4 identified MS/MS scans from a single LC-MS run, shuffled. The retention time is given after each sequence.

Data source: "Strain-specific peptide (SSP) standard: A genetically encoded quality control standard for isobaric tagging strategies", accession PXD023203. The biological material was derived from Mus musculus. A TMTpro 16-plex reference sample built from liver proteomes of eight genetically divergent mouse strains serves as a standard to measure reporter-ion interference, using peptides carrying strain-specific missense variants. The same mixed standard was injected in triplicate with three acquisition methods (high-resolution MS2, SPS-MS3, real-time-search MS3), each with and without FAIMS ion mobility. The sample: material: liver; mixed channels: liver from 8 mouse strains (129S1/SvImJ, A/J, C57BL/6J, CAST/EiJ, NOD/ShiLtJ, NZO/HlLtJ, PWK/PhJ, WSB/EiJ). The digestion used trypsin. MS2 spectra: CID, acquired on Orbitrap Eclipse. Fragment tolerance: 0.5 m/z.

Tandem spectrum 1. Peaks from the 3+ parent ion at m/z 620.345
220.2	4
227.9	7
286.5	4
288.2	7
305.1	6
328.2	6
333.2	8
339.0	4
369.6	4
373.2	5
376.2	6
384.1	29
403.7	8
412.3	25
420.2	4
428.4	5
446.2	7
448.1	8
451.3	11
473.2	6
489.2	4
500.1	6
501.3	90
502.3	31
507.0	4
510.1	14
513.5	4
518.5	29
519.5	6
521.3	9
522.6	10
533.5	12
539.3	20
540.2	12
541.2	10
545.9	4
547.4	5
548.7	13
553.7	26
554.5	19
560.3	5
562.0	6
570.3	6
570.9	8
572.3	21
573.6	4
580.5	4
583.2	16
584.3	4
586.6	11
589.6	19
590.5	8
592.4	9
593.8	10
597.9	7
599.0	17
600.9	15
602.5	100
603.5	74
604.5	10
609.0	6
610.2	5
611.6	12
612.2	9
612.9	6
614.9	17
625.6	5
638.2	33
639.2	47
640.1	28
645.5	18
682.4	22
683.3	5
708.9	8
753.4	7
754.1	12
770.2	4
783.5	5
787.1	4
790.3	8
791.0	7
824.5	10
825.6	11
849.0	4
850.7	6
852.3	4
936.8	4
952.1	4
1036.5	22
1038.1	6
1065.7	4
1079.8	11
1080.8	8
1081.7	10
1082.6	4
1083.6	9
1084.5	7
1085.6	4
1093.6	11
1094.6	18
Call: (tmtpro)-PVHQGPDAAVTGHIR
Assignment confidence: 99%
Close rivals: none in contention
Fragment annotation: {"288.2": "y2", "412.3": "b5^2", "501.3": "b2", "502.3": "b2 iso1", "518.5": "b7^2", "547.4": "y11^2", "553.7": "b8^2", "583.2": "y5", "584.3": "y5 iso1", "589.6": "b9^2", "602.5": "y12-18^2", "611.6": "y12^2", "639.2": "b10^2", "682.4": "y6", "683.3": "y6 iso1", "753.4": "y7", "824.5": "y8", "1036.5": "y10", "1093.6": "y11"}
Retention time: 21.4 min

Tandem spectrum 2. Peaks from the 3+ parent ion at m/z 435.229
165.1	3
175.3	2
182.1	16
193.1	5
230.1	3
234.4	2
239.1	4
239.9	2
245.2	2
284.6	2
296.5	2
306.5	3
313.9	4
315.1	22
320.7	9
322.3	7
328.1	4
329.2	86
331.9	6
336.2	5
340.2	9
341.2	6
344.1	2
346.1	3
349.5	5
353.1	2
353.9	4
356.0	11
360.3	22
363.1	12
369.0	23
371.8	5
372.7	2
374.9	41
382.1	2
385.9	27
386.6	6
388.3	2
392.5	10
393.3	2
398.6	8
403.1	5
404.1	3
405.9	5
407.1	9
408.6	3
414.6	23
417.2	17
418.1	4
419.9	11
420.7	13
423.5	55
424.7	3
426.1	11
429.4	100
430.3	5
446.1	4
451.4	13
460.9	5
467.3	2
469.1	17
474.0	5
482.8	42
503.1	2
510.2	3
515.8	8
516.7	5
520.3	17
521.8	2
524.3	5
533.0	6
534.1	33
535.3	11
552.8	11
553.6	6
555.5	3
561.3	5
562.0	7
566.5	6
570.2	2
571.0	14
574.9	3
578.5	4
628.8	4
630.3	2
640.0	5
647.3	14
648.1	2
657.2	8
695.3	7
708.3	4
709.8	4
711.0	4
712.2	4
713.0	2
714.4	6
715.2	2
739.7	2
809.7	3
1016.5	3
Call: (tmtpro)-TNHIGHTGY
Assignment confidence: 99%
Close rivals: none in contention
Fragment annotation: {"182.1": "y1", "315.1": "y6-18^2", "329.2": "b3^2", "340.2": "y3", "356.0": "b7^3", "374.9": "b8^3", "385.9": "b4^2", "414.6": "b5^2", "429.4": "p-18^3", "482.8": "b6^2", "520.3": "b2", "534.1": "y5", "535.3": "y5 iso1", "552.8": "b8-18^2", "647.3": "y6"}
Retention time: 8.9 min

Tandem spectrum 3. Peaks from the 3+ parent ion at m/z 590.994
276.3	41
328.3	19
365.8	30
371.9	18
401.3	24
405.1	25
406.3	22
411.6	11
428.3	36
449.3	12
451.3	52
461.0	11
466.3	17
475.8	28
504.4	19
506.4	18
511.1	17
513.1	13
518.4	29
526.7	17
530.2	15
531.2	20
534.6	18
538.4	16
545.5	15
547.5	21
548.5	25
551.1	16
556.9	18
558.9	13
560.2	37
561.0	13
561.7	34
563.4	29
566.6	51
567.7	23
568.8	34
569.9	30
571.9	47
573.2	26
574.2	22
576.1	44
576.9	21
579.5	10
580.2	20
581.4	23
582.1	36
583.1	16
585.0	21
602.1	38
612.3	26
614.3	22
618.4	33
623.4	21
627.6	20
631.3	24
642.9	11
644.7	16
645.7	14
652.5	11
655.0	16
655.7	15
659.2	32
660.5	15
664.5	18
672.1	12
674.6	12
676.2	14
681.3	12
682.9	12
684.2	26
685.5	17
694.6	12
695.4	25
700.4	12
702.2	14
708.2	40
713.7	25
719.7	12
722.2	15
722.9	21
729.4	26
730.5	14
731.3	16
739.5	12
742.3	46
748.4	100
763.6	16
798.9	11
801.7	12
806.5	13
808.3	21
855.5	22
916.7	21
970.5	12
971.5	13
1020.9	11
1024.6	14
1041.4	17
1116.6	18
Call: (tmtpro)-TPGVAADLSHIETR
Assignment confidence: 99%
Close rivals: none in contention
Fragment annotation: {"276.3": "y2", "405.1": "y3", "428.3": "y7^2", "518.4": "y4", "556.9": "y10^2", "558.9": "b9^2", "560.2": "b3", "561.0": "b3 iso1", "618.4": "b10-18^2", "659.2": "b4", "742.3": "y6", "748.4": "b12^2", "798.9": "b13^2", "855.5": "y7", "970.5": "y8", "1041.4": "y9", "1116.6": "b9"}
Retention time: 62.4 min

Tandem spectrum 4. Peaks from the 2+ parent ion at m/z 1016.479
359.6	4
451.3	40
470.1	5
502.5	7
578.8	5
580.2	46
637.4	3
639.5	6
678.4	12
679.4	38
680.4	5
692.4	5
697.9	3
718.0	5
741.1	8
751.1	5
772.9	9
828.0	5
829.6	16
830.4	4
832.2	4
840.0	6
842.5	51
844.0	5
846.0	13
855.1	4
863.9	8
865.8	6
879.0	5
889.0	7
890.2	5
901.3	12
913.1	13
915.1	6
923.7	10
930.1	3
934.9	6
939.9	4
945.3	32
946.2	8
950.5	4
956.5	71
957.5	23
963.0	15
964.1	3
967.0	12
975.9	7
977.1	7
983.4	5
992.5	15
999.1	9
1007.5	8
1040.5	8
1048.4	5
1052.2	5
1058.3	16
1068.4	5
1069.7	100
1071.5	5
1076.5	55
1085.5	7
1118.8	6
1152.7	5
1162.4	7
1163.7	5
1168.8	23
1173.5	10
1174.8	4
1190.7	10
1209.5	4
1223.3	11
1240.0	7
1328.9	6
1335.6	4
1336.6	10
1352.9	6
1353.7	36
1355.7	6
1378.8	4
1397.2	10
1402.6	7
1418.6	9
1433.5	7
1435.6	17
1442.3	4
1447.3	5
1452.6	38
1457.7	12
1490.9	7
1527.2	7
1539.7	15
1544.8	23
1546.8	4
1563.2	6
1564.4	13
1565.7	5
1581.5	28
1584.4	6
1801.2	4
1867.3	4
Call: GEDGESEC(cam)VINYVEK(tmtpro)
Assignment confidence: 99%
Close rivals: none in contention
Fragment annotation: {"451.3": "y1", "470.1": "b5-18", "580.2": "y2", "679.4": "y3", "680.4": "y3 iso1", "772.9": "y10^2", "842.5": "y4", "923.7": "y13^2", "945.3": "b9-18", "946.2": "b9-18 iso1", "956.5": "y5", "957.5": "y5 iso1", "1007.5": "p-18^2", "1048.4": "a10", "1058.3": "b10-18", "1069.7": "y6", "1076.5": "b10", "1168.8": "y7", "1173.5": "b11-17", "1190.7": "b11", "1328.9": "y8", "1335.6": "b12-18", "1336.6": "b12-17", "1353.7": "b12", "1435.6": "b13-17", "1452.6": "b13", "1457.7": "y9", "1544.8": "y10", "1581.5": "b14"}
Retention time: 69.6 min